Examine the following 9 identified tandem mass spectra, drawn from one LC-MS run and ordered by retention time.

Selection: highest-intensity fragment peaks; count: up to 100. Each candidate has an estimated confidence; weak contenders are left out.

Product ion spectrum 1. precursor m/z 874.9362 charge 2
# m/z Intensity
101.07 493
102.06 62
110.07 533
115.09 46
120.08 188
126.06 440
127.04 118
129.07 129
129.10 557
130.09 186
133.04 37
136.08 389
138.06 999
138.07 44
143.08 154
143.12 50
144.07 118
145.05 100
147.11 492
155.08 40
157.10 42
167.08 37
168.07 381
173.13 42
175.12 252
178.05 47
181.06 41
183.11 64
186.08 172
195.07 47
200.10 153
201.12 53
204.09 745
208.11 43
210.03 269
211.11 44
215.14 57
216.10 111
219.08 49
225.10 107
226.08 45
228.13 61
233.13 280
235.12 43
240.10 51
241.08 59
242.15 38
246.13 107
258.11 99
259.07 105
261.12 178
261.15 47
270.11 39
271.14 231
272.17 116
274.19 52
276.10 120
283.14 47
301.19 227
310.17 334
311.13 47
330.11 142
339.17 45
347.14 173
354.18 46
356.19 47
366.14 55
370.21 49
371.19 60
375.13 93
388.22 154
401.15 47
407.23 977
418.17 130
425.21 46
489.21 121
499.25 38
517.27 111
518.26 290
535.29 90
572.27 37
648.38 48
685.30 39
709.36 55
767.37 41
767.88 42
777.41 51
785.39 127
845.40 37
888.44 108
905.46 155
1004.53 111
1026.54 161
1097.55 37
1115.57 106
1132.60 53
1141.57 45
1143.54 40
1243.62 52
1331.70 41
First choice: AAQM(ox)AQQVQELQPYK
Chance of being right: 99%
Peak labels:
101.07: immonium Q
102.06: immonium E
115.09: a2
129.10: y1-H2O
130.09: y1-NH3
136.08: immonium Y
143.08: b2
147.11: y1
271.14: b3
310.17: y2
347.14: int AQM(ox)
354.18: b4-CH4SO
356.19: int QQV
371.19: int QEL
401.15: b4-NH3
407.23: y3
418.17: b4
425.21: b5-CH4SO
489.21: b5
499.25: int QELQ
517.27: y4-H2O
518.26: y4-NH3
535.29: y4
648.38: y5
777.41: y6
888.44: y7-NH3
905.46: y7
1004.53: y8
1115.57: y9-NH3
1132.60: y9
1243.62: y10-NH3
1331.70: y11

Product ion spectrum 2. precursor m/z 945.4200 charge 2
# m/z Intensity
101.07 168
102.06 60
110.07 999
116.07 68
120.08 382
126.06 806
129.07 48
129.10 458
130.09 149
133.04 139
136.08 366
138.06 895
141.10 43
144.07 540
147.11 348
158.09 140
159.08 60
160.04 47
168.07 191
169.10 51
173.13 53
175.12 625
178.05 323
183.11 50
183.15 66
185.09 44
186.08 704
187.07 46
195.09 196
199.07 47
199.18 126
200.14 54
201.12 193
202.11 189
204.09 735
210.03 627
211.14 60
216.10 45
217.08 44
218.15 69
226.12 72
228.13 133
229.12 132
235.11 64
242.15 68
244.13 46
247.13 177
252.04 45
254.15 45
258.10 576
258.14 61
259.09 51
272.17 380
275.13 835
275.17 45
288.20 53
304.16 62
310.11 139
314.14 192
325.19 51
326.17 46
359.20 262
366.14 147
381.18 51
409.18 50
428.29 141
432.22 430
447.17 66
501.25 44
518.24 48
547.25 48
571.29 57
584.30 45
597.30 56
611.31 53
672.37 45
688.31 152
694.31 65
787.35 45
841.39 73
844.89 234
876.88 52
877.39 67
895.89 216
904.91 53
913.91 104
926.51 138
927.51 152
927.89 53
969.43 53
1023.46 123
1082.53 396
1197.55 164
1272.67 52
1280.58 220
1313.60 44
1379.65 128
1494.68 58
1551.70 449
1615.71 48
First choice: HHGDVM(ox)DLQFFDQER
Chance of being right: 99%
Peak labels:
101.07: immonium Q
102.06: immonium E
110.07: immonium H
120.08: immonium F
158.09: y1-NH3
175.12: y1
247.13: a2
275.13: b2
304.16: y2
310.11: int HGD
314.14: b3-H2O
409.18: int HGDV
432.22: y3
447.17: b4
547.25: y4
694.31: y5
841.39: y6
844.89: y14-CH4SO++
876.88: y14++
877.39: y14++ M+1
969.43: y7
1082.53: y8
1197.55: y9
1280.58: y10-CH4SO
1494.68: y12-CH4SO
1551.70: y13-CH4SO
1615.71: y13

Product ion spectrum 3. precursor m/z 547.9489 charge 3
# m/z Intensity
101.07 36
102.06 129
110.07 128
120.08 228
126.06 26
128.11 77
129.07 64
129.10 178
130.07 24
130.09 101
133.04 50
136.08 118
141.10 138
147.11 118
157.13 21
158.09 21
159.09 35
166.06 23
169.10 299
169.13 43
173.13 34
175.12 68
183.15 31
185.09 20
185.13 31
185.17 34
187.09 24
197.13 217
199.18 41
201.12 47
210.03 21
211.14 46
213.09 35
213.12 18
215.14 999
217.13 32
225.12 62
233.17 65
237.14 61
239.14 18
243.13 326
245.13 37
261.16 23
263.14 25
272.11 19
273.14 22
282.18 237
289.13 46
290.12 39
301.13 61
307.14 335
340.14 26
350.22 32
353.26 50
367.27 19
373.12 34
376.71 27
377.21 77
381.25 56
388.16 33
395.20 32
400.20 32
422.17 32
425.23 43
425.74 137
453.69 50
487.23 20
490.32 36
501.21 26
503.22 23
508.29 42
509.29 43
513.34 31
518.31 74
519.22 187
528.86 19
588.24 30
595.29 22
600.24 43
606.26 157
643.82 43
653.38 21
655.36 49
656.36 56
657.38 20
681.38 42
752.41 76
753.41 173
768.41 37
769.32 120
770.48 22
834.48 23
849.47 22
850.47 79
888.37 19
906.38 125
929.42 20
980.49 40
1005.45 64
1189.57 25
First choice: (ac)-SIIPAIVHYSPDC(cam)K
Chance of being right: 99%
Peak labels:
102.06: a1
110.07: immonium H
129.10: y1-H2O
130.09: y1-NH3
133.04: immonium C(cam)
136.08: immonium Y
141.10: int PA-CO
147.11: y1
157.13: int AI-CO
169.10: int PA
183.15: int IP-CO
185.09: int SP
185.13: int AI
211.14: int IP
213.09: int PD
215.14: a2
225.12: b2-H2O
237.14: int VH
243.13: b2
273.14: int HY-CO
282.18: int IPA
289.13: y2-H2O
290.12: y2-NH3
301.13: int HY
307.14: y2
350.22: int IVH
373.12: int PDC(cam)
381.25: int PAIV
388.16: int HYS
400.20: int VHY
422.17: y3
453.69: y7++
487.23: int VHYS
501.21: y4-H2O
503.22: y8++
518.31: int PAIVH
519.22: y4
588.24: y5-H2O
595.29: y10++
606.26: y5
643.82: y11++
681.38: int PAIVHY
769.32: y6
888.37: y7-H2O
906.38: y7
1005.45: y8
1189.57: y10

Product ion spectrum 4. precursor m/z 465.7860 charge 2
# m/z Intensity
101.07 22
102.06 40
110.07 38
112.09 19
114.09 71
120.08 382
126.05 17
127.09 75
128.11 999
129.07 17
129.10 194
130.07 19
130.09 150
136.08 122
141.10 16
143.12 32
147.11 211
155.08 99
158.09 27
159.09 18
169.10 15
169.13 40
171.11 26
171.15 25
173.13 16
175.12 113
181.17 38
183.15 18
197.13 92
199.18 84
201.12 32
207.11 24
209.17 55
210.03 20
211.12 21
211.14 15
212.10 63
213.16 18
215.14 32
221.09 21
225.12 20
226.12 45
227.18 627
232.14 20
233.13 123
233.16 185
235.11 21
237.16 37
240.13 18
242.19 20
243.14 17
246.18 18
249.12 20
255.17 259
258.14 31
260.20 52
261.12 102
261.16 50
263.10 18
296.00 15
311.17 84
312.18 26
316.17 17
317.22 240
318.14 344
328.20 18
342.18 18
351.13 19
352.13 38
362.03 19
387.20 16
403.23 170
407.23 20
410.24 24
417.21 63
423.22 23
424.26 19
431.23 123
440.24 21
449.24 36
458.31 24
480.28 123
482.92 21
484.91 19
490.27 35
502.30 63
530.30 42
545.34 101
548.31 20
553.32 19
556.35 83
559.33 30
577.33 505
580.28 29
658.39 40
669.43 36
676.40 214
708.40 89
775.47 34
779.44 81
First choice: (ac)-LVVPYGLK
Chance of being right: 99%
Peak labels:
128.11: a1
129.10: y1-H2O
130.09: y1-NH3
136.08: immonium Y
143.12: int GL-CO
147.11: y1
169.13: int VP-CO
171.11: int GL
197.13: int VP
221.09: int YG
227.18: a2
233.13: int PY-CO
237.16: b2-H2O
242.19: y2-H2O
255.17: b2
260.20: y2
261.12: int PY
317.22: y3
318.14: int PYG
417.21: int VPYG
431.23: int PYGL
480.28: y4
577.33: y5
676.40: y6
775.47: y7

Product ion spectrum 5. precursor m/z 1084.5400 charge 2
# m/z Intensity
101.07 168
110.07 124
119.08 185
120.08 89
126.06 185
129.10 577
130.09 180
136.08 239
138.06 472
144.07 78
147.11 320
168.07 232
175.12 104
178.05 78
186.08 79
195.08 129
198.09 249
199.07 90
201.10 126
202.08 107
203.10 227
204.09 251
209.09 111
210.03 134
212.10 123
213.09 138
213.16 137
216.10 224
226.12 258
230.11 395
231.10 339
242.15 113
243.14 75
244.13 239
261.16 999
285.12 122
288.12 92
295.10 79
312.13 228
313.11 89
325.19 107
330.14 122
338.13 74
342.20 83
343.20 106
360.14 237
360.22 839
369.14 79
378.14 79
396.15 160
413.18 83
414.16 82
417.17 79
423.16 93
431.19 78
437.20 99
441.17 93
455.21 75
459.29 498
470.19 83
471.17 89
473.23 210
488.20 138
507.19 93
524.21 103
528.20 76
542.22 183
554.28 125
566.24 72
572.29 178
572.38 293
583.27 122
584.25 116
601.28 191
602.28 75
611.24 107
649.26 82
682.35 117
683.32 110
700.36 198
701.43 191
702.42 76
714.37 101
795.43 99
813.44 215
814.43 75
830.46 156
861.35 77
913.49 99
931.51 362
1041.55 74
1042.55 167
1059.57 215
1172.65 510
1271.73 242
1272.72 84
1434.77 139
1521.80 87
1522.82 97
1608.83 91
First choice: TQGGSQ(deam)SSYVLQTEELVVNK
Chance of being right: 98%
Peak labels:
101.07: immonium Q
129.10: y1-H2O
130.09: y1-NH3
136.08: immonium Y
147.11: y1
202.08: int GGS
203.10: int TE-CO
212.10: b2-H2O
213.09: b2-NH3
213.16: int VL
230.11: b2
231.10: int TE
242.15: int LQ
243.14: y2-H2O
244.13: y2-NH3
261.16: y2
330.14: int QGGS
338.13: int SSY
342.20: int ELV
343.20: y3-NH3
360.14: int TEE
360.22: y3
413.18: b5-H2O
414.16: b5-NH3
431.19: b5
437.20: int SSYV
459.29: y4
473.23: int TEEL
488.20: int QTEE
542.22: b6-H2O
572.38: y5
813.44: y7-NH3
830.46: y7
931.51: y8
1041.55: y9-H2O
1042.55: y9-NH3
1059.57: y9
1172.65: y10
1271.73: y11
1434.77: y12
1521.80: y13
1522.82: y13 M+1

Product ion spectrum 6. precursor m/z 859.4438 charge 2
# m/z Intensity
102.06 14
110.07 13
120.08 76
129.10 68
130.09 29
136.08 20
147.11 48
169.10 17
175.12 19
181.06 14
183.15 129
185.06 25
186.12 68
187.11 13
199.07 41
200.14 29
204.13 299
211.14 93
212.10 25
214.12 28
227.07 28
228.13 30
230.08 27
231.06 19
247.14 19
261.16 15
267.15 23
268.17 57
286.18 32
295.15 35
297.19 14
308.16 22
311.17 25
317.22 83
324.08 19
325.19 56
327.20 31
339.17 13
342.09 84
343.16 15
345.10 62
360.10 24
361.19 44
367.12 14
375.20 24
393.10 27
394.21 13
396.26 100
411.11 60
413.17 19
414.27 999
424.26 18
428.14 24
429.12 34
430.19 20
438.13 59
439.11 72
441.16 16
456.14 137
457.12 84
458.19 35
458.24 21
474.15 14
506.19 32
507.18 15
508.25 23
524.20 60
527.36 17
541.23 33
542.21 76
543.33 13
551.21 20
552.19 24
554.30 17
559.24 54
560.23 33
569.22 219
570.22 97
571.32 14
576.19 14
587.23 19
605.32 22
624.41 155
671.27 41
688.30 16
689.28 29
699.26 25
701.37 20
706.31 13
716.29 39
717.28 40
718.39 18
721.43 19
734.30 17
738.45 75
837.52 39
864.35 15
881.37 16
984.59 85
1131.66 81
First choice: EN(deam)DNLFFVNPIPLGK
Chance of being right: 99%
Peak labels:
102.06: a1
120.08: immonium F
129.10: y1-H2O
130.09: y1-NH3
147.11: y1
183.15: int PI-CO
186.12: y2-H2O
187.11: y2-NH3
200.14: int NL-CO
204.13: y2
211.14: int PI
212.10: int NP
214.12: int VN
227.07: b2-H2O
228.13: int NL
230.08: int DN
231.06: int N(deam)D
247.14: int FV
261.16: int LF
267.15: int FF-CO
268.17: int PLG
295.15: int FF
311.17: int VNP
317.22: y3
325.19: int NPI
342.09: b3-H2O
343.16: int DNL
345.10: int N(deam)DN
360.10: b3
361.19: int FVN
375.20: int NLF
394.21: int FFV
396.26: y4-H2O
414.27: y4
424.26: int VNPI
456.14: b4-H2O
457.12: b4-NH3
458.19: int N(deam)DNL
458.24: int FVNP
474.15: b4
508.25: int FFVN
527.36: y5
559.24: a5
569.22: b5-H2O
587.23: b5
624.41: y6
706.31: a6
716.29: b6-H2O
721.43: y7-NH3
734.30: b6
738.45: y7
837.52: y8
864.35: b7-NH3
881.37: b7
984.59: y9
1131.66: y10

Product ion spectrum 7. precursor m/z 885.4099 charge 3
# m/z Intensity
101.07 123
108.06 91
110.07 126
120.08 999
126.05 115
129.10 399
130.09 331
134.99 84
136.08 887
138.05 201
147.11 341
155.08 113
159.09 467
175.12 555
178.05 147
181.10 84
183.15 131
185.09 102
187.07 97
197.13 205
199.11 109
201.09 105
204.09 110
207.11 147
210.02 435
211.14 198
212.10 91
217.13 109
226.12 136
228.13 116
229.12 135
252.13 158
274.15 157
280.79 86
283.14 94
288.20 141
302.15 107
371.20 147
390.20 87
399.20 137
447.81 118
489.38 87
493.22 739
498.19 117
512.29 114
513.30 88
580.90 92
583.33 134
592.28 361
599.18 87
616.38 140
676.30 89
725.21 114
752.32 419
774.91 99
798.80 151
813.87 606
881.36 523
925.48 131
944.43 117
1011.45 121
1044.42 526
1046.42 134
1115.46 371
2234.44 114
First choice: WAENWVLEPPGFLAYEC(cam)VGTC(cam)R
Chance of being right: 90%
Peak labels:
120.08: immonium F
136.08: immonium Y
155.08: int PG
159.09: immonium W
175.12: y1
201.09: int AE
252.13: int PPG
302.15: int PGF
399.20: int PPGF
493.22: y4
512.29: int PPGFL
583.33: int PPGFLA
592.28: y5
752.32: y6
813.87: y14++
881.36: y7
1011.45: b8-NH3
1044.42: y8
1115.46: y9

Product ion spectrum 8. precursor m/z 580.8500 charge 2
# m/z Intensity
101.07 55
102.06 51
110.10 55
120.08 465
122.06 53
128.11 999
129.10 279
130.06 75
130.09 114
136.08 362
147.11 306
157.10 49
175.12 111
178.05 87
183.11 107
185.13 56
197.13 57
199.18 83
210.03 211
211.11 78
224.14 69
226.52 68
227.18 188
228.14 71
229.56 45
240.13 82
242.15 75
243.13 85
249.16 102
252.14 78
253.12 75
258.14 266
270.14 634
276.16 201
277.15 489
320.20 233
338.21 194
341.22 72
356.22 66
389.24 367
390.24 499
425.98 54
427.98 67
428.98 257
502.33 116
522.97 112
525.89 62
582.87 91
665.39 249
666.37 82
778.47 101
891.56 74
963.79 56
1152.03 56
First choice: (ac)-LNIIYLLEK
Chance of being right: 99%
Peak labels:
102.06: immonium E
128.11: a1
129.10: y1-H2O
130.09: y1-NH3
136.08: immonium Y
147.11: y1
199.18: int II-CO
227.18: int II
228.14: int NI
242.15: a2
243.13: int LE
249.16: int IY-CO
252.14: b2-H2O
253.12: b2-NH3
258.14: y2-H2O
270.14: b2
276.16: y2
277.15: int IY
338.21: int LLE-H2O
341.22: int NII
356.22: int LLE
389.24: y3
390.24: int IIY
502.33: y4
665.39: y5
778.47: y6
891.56: y7

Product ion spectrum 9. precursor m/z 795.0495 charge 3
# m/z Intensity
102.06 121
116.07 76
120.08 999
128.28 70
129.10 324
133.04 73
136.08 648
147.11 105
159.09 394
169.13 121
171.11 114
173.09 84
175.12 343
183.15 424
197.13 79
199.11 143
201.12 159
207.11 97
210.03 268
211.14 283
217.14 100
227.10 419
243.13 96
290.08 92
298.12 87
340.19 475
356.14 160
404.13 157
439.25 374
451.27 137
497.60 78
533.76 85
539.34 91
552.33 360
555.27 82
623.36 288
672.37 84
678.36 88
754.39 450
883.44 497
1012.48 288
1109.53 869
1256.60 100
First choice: ATPIEVLC(cam)ENFPEEMATYLR
Chance of being right: 90%
Peak labels:
102.06: immonium E
120.08: immonium F
133.04: immonium C(cam)
136.08: immonium Y
171.11: int TP-CO
173.09: b2
175.12: y1
183.15: int PI-CO
199.11: int TP
211.14: int PI
227.10: int PE
243.13: int IE
290.08: int C(cam)E
340.19: int PIE
356.14: int PEE
404.13: int C(cam)EN
439.25: int PIEV
451.27: y3
555.27: y9++
623.36: y5
754.39: y6
883.44: y7
1012.48: y8
1109.53: y9
1256.60: y10

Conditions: The sample was prepared from Homo sapiens. Ejaculated human spermatozoa proteins fractionated and trypsin-digested; shotgun LC-MS/MS on Q Exactive instruments, with targeted LC-SRM and immunohistochemistry validation. Recorded for this sample: material: ejaculated spermatozoa. The digestion used trypsin. Ion dissociation was performed by HCD.